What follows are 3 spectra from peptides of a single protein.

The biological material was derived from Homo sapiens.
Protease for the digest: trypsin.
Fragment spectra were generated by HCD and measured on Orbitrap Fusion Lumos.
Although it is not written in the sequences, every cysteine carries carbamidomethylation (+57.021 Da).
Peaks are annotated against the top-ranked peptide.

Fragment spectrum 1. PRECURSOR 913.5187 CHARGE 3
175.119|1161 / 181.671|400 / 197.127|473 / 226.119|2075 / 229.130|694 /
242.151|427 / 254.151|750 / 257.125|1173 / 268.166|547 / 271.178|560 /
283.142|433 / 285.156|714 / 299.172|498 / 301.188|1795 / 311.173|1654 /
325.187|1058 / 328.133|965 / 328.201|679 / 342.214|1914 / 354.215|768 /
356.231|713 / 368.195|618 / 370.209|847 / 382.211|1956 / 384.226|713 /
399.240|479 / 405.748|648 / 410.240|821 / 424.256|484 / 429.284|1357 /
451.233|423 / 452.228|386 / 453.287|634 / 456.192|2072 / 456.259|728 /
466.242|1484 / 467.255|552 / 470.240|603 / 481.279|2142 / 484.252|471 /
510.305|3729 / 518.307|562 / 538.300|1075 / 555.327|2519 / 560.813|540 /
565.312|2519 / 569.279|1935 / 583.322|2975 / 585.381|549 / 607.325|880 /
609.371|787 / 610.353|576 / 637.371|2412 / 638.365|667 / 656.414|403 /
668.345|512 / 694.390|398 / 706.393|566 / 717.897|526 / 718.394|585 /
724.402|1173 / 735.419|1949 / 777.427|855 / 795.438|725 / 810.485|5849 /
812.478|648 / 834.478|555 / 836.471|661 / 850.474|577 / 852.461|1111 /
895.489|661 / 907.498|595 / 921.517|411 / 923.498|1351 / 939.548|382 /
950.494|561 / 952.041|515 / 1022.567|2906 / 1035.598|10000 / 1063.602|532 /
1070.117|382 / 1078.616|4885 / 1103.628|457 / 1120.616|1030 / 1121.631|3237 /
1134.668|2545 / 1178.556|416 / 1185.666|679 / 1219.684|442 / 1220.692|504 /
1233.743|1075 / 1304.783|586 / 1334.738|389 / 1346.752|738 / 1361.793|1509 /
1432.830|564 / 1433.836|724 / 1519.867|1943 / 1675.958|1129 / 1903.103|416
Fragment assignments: internal-VP 197.13; internal-PQ 226.12; a4 229.13; internal-AGL 242.15; internal-GVP 254.15; b4 257.13; internal-QPG 283.14; internal-GLGG 285.16; internal-GAGL 299.17; y3 301.19; internal-GGVP 311.17; internal-VPQ 325.19; a5 342.21; internal-AGVK 356.23; internal-PGVGG 368.20; b5 370.21; internal-PGAGV 382.21; y9++ 405.75; internal-VVPQ 424.26; y4 429.28; internal-PQPGA 451.23; a7 456.26; b7-H2O 466.24; internal-PGVGGL 481.28; b7 484.25; internal-PGAGVK 510.31; y11++ 518.31; a8 555.33; b8-H2O 565.31; b8 583.32; y6 585.38; y7 656.41; y9 810.49; b11 836.47; y10-NH3 921.52; y22++ 952.04; y11 1035.60; b14 1063.60; y25-NH3++ 1070.12; y25++ 1078.62; b15 1120.62; y12 1134.67; b16 1219.68; b16 13C 1220.69; y13 1233.74; y14 1304.78; y15 1361.79; y16 1432.83; y16 13C 1433.84; y17 1519.87; y19 1675.96; y22 1903.10
Sequences that fit: {"AGAGLGGVPGVGGLGVSAGAVVPQPGAGVKPGK": "99%"}

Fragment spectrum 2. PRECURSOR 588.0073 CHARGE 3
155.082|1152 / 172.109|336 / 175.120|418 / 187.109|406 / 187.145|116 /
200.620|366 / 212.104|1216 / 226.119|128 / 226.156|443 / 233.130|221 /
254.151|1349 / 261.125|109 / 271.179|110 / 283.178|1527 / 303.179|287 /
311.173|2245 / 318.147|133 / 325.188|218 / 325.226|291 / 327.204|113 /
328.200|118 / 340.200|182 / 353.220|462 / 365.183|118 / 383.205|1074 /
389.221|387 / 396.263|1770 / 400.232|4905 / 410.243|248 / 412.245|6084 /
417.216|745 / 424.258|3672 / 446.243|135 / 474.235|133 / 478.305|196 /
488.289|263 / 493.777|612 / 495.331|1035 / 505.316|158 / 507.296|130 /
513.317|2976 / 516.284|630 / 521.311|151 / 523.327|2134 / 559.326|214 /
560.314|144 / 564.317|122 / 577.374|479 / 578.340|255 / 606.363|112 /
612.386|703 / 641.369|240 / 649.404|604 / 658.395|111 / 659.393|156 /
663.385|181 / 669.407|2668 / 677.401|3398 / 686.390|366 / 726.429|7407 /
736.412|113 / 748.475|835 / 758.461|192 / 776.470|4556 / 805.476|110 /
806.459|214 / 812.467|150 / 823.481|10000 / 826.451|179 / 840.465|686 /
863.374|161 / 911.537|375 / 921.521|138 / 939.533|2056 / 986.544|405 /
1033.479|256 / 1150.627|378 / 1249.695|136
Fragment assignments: internal-PG 155.08; y1 175.12; y4++ 200.62; internal-PGG 212.10; internal-PGA 226.12; a3 226.16; internal-YP-CO 233.13; b3 254.15; internal-YP 261.13; y3 303.18; internal-PGVG 311.17; internal-YPG 318.15; internal-GLPG 325.19; a4 325.23; internal-GVGL 327.20; b4 353.22; y4-NH3 383.21; y4 400.23; b5 410.24; y9++ 412.25; internal-PGVY 417.22; internal-PGVGL 424.26; y10++ 493.78; a6 495.33; b6-H2O 505.32; y5 513.32; internal-PGVGLP 521.31; b6 523.33; y6 612.39; a8 649.40; b8-H2O 659.39; y7 669.41; b8 677.40; y8 726.43; a9 748.48; b9-H2O 758.46; b9 776.47; y9-NH3 806.46; y9 823.48; a10 911.54; b10-H2O 921.52; b10 939.53; y10 986.54; b13 1150.63; b14 1249.70
Sequences that fit: {"VPGVGLPGVYPGGVLPGAR": "99%"}

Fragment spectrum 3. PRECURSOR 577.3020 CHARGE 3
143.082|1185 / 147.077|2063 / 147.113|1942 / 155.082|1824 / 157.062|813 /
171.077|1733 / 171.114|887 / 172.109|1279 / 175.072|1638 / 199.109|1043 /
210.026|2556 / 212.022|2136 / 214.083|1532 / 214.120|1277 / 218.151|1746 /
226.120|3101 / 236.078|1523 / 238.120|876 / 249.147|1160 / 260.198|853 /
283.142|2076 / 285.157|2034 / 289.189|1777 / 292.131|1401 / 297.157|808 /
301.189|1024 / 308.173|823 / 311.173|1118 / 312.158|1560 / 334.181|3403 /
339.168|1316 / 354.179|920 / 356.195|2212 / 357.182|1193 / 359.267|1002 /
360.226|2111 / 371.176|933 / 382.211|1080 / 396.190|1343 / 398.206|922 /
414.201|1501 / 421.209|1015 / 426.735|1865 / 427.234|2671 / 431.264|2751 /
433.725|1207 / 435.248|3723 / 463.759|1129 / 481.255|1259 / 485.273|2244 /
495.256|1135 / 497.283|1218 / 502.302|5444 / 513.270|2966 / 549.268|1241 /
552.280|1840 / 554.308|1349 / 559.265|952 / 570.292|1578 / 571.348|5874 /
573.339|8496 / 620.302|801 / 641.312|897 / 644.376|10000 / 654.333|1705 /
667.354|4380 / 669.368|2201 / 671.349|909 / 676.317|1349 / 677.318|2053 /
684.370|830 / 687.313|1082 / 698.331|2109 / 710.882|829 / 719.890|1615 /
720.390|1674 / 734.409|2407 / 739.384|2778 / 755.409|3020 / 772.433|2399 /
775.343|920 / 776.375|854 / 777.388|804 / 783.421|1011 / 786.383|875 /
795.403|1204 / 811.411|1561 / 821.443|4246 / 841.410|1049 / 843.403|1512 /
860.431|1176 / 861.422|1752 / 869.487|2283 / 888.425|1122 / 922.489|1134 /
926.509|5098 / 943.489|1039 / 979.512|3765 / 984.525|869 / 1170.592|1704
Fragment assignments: y1 147.11; internal-GVG 214.12; y2 218.15; internal-GPQ 283.14; internal-AAAA 285.16; y3 289.19; b3 292.13; internal-PQA 297.16; internal-GVGP 311.17; internal-GPQA 354.18; y4 360.23; b4-H2O 371.18; internal-VGPQ 382.21; internal-PTGTG 414.20; y10-NH3++ 426.74; y5 431.26; y10++ 435.25; y11++ 463.76; y6-NH3 485.27; y6 502.30; internal-PTGTGV 513.27; y7 573.34; y8 644.38; b8-H2O 687.31; y17-H2O++ 710.88; y17++ 719.89; y17++ 13C 720.39; y9-NH3 755.41; y9 772.43; b9-H2O 786.38; b10-H2O 843.40; b10 861.42; y10 869.49; y11 926.51
Sequences that fit: {"AGYPTGTGVGPQAAAAAAAK": "99%"}

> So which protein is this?
Elastin (ELN, P15502).

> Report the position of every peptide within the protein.
AGAGLGGVPGVGGLGVSAGAVVPQPGAGVKPGK (108-140), VPGVGLPGVYPGGVLPGAR (141-159), AGYPTGTGVGPQAAAAAAAK (242-261).

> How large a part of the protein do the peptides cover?
The coverage comes to 72 of 786 residues, or 9%.